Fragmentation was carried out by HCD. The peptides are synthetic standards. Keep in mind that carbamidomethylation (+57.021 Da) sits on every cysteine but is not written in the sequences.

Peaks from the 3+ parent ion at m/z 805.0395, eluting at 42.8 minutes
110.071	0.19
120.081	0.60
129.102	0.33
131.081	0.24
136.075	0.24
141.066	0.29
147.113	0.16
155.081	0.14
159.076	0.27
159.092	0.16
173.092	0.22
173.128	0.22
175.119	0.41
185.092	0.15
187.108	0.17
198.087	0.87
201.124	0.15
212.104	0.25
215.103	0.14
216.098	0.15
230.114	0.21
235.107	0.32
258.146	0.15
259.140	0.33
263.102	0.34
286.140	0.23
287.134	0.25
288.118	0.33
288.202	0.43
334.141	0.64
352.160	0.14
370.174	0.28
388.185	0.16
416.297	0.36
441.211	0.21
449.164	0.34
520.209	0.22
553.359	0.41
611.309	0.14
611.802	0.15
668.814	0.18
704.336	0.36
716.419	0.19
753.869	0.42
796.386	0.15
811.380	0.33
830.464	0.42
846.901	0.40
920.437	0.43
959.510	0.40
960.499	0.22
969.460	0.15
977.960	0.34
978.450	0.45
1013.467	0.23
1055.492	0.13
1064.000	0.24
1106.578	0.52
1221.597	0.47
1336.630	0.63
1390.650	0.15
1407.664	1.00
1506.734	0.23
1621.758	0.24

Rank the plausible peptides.
GTGATADFADVADDFENYHKLR
Certainty: confident

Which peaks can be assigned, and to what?
110.071  immonium H
120.081  immonium F
131.081  a2
136.075  immonium Y
141.066  b2-H2O
155.081  internal AT-H2O
159.076  b2
173.092  internal AT
175.119  y1
187.108  internal DV-CO
198.087  b3-H2O
212.104  internal TGA-H2O
215.103  internal DV
216.098  b3
230.114  internal TGA
235.107  internal DF-CO
259.140  a4
263.102  internal DF
286.140  internal ADV
287.134  b4
288.118  internal TAD
288.202  y2
334.141  internal ADF
370.174  b5-H2O
388.185  b5
416.297  y3
441.211  b6-H2O
449.164  internal DFAD
553.359  y4
611.309  y9^2+
668.814  y10^2+
704.336  y11^2+
716.419  y5
753.869  y12^2+
811.380  y13^2+
830.464  y6
846.901  y14^2+
920.437  y15^2+
959.510  y7
977.960  y16^2+
1013.467  y17^2+
1055.492  y18-NH3^2+
1064.000  y18^2+
1106.578  y8
1221.597  y9
1336.630  y10
1390.650  y11-NH3
1407.664  y11
1506.734  y12
1621.758  y13

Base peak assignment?
m/z 1407.664, ion y11, the last 11 residues (ADDFENYHKLR), charge 1+.

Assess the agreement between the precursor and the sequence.
theoretical_mz=805.0400; error=-0.6 ppm.

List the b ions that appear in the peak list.
b2, b3, b4 and b5.

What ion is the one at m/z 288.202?
The identity of the m/z 288.202 peak is y2: the last 2 residues (LR), charge 1+.